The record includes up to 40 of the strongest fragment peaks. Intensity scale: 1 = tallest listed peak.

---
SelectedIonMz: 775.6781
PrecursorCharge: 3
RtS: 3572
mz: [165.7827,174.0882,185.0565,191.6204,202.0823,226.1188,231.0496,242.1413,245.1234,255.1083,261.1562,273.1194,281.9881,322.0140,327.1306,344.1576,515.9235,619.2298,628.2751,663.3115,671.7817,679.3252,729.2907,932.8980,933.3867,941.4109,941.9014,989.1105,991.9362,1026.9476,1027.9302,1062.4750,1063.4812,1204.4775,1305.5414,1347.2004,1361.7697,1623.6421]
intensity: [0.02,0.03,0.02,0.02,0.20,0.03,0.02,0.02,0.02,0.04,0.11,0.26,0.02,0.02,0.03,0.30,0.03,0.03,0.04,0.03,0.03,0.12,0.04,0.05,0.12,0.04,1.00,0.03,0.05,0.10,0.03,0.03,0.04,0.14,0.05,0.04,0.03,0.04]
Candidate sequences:
#1 NSAAVPGEEEREDFDTSTENK [90%]
Calculated mass: 2324.0040 Da
Mass error: +3.6 ppm
Matched intensity: 75%
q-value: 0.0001
From protein: Bromodomain adjacent to zinc finger domain protein 1A (Baz1a, G3UWZ0)
Residues: 696-716
Observed mass: 2324.012 Da
Peak assignments: 174.0882 (a2), 185.0565 (b2-NH3), 202.0823 (b2), 245.1234 (a3), 255.1083 (b3-H2O), 261.1562 (y2), 273.1194 (b3), 327.1306 (b4-NH3), 344.1576 (b4), 679.3252 (y6), 932.8980 (y16-H2O++), 933.3867 (y16-NH3++), 941.9014 (y16++), 1026.9476 (y18++), 1062.4750 (y19++)

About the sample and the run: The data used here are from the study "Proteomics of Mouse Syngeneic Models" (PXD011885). Sampled organism(s): Mus musculus. Experimental condition: strain: 4T1; tumor type: breast cancer; extract: membrane-enriched fraction. The digesting enzyme was trypsin. How were the spectra acquired? On Q Exactive, using HCD.